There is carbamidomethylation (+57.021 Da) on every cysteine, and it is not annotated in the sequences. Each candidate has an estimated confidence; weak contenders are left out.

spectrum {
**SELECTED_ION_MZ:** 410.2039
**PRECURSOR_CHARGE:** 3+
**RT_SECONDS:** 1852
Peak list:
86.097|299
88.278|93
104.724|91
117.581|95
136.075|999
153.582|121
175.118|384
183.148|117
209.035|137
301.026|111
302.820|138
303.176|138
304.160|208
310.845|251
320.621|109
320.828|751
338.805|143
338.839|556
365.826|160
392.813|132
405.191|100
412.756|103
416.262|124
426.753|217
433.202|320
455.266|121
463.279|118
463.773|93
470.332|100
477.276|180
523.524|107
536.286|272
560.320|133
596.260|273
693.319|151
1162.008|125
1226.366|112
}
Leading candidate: KMLYPYEER, very strong
Chemical formula: C56H85N13O16S
Monoisotopic mass: 1227.5958 Da
Explained intensity: 38%
Bonds covered: 5 of 8
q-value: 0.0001
Observed mass: 1227.590 Da
Assigned peaks:
86.097 → imm. L/I
136.075 → imm. Y
175.118 → y1
304.160 → y2
433.202 → y3
536.286 → b4
596.260 → y4
693.319 → y5

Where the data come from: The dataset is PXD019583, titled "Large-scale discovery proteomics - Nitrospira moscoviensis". Biological source: Nitrospira moscoviensis. Sample conditions: run type: fraction series; strain: M-1; genome: NZ_CP011801.1; material: cells; medium: NOB mineral salts medium with nitrite; setting: membrane bioreactor, steady state; extract: soluble protein fraction, high pH reversed-phase fractionated; fraction: high pH fraction 7. Proteolysis: trypsin. These spectra were measured on Q Exactive.